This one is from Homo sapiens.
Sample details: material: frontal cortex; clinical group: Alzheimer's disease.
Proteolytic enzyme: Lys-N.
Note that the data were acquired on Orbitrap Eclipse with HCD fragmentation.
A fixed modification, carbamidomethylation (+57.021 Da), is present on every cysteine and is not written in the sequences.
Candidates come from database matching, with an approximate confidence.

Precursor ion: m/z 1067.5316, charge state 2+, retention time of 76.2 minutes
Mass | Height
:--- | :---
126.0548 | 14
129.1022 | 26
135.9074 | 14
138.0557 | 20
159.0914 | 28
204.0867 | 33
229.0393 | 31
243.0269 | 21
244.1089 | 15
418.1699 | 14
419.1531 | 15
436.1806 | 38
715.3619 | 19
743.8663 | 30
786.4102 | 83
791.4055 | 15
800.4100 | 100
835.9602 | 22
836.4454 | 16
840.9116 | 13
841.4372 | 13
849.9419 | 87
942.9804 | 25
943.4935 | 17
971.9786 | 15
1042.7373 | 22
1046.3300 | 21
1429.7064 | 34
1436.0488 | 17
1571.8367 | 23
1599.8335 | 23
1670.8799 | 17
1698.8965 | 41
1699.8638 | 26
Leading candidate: KLEECVRSIQADGLVWGSS 90%
Calculated monoisotopic mass: 2133.0525 Da
Precursor error: -1.8 ppm
Explained intensity: 50%
Bonds covered: 5 of 18
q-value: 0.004
Protein match: Elongation factor 1-beta (EEF1B2, P24534)
Protein positions: 157-175
Species: Homo sapiens
Order not fixed by the main ion series: K1-D12, G17-S19
Peak annotations: 159.0914 (immonium W); 244.1089 (int WG); 418.1699 (y4-H2O); 436.1806 (y4); 715.3619 (b12^2); 743.8663 (b13^2); 791.4055 (b14-H2O^2); 800.4100 (b14^2); 841.4372 (b15-NH3^2); 849.9419 (b15^2); 942.9804 (b16^2); 1429.7064 (b12); 1670.8799 (a15); 1698.8965 (b15)